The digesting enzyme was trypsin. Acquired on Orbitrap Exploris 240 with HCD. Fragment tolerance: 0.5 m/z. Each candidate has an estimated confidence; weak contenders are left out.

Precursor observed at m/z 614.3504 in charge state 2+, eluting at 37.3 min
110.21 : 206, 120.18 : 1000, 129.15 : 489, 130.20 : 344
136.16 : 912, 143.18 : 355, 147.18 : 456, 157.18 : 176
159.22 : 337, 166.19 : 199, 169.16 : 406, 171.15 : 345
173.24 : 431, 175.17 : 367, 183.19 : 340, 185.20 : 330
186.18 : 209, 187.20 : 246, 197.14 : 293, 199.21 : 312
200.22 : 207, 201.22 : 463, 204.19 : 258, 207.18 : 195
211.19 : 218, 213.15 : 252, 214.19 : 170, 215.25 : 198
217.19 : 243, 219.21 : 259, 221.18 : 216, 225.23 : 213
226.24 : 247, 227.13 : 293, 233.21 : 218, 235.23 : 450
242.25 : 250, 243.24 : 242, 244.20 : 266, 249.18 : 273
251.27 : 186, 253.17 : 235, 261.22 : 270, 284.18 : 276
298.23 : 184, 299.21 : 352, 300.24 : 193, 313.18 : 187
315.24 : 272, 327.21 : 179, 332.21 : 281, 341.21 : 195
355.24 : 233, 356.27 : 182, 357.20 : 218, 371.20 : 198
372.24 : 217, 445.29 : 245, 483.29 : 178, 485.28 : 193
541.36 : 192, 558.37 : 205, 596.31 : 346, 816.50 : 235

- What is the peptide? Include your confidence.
  1. VAQLEELLQGK, 99%

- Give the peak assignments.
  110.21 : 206 unknown, 120.18 : 1000 unknown, 129.15 : 489 y1-H2O, 130.20 : 344 unknown
136.16 : 912 unknown, 143.18 : 355 a2, 147.18 : 456 y1, 157.18 : 176 unknown
159.22 : 337 unknown, 166.19 : 199 unknown, 169.16 : 406 unknown, 171.15 : 345 b2
173.24 : 431 unknown, 175.17 : 367 unknown, 183.19 : 340 unknown, 185.20 : 330 unknown
186.18 : 209 unknown, 187.20 : 246 unknown, 197.14 : 293 unknown, 199.21 : 312 unknown
200.22 : 207 unknown, 201.22 : 463 unknown, 204.19 : 258 y2, 207.18 : 195 unknown
211.19 : 218 unknown, 213.15 : 252 unknown, 214.19 : 170 unknown, 215.25 : 198 unknown
217.19 : 243 unknown, 219.21 : 259 unknown, 221.18 : 216 unknown, 225.23 : 213 unknown
226.24 : 247 unknown, 227.13 : 293 unknown, 233.21 : 218 unknown, 235.23 : 450 unknown
242.25 : 250 unknown, 243.24 : 242 unknown, 244.20 : 266 unknown, 249.18 : 273 unknown
251.27 : 186 unknown, 253.17 : 235 unknown, 261.22 : 270 unknown, 284.18 : 276 unknown
298.23 : 184 unknown, 299.21 : 352 b3, 300.24 : 193 unknown, 313.18 : 187 unknown
315.24 : 272 y3-NH3, 327.21 : 179 unknown, 332.21 : 281 y3, 341.21 : 195 unknown
355.24 : 233 unknown, 356.27 : 182 unknown, 357.20 : 218 unknown, 371.20 : 198 unknown
372.24 : 217 unknown, 445.29 : 245 y4, 483.29 : 178 unknown, 485.28 : 193 unknown
541.36 : 192 b5, 558.37 : 205 y5, 596.31 : 346 unknown, 816.50 : 235 y7

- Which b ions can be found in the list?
  b2, b3 and b5.

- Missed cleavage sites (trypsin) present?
  It has none.

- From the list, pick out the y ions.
  y1, y2, y3, y4, y5 and y7.

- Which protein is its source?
  Centromere-associated protein E isoform X1 (LOC409243, A0A7M7MLM5), residues 95 to 105.